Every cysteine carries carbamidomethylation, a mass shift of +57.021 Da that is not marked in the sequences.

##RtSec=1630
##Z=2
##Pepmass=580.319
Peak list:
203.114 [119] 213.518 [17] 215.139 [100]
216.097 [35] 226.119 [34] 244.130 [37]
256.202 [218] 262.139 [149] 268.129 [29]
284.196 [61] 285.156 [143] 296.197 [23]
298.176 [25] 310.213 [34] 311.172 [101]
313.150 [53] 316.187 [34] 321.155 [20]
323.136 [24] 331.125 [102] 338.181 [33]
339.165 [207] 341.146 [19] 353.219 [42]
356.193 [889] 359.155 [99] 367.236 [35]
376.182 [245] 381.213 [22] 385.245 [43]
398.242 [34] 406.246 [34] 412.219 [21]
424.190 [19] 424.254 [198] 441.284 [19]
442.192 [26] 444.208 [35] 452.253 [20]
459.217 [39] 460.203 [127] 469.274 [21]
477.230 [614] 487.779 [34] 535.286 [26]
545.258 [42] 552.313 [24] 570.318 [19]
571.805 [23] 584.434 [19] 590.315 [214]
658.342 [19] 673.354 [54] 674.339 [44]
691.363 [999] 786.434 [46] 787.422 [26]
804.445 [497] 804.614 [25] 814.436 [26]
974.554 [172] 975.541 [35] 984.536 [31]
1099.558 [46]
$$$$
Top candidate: ANK[+42.0106]ITITNDK, almost certain
Mods: acetylation on K3
Chemical formula: C49H86N14O18
Calculated mass: 1158.6245 Da
Intensity explained: 83%
Marked peaks: 215.139 = int IT, 216.097 = int TN, 244.130 = y2-H2O, 256.202 = int K[+42.0106]I-CO, 262.139 = y2, 284.196 = int K[+42.0106]I, 285.156 = int NK[+42.0106], 298.176 = int TIT-H2O, 316.187 = int TIT, 331.125 = int TND, 338.181 = b3-H2O, 339.165 = b3-NH3, 356.193 = b3, 359.155 = y3-NH3, 367.236 = int K[+42.0106]IT-H2O, 376.182 = y3, 385.245 = int K[+42.0106]IT, 398.242 = int NK[+42.0106]I, 441.284 = a4, 444.208 = int ITND, 452.253 = b4-NH3, 459.217 = y4-H2O, 460.203 = y4-NH3, 469.274 = b4, 477.230 = y4, 487.779 = y8²⁺, 552.313 = b5-H2O, 571.805 = prec-NH3²⁺, 590.315 = y5, 673.354 = y6-H2O, 674.339 = y6-NH3, 691.363 = y6, 786.434 = y7-H2O, 787.422 = y7-NH3, 804.445 = y7, 974.554 = y8

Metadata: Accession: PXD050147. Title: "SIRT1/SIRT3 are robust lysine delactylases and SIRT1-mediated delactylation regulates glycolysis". Taxon: Homo sapiens. Conditions of this sample: strain: HepG2; material: cells; health: hepatoblastoma; genotype: wild type; extract: lysine acetylation peptide enrichment (pan anti-Kac). The digestion used trypsin. The mass spectrometer used was Q Exactive HF, with HCD as the fragmentation method.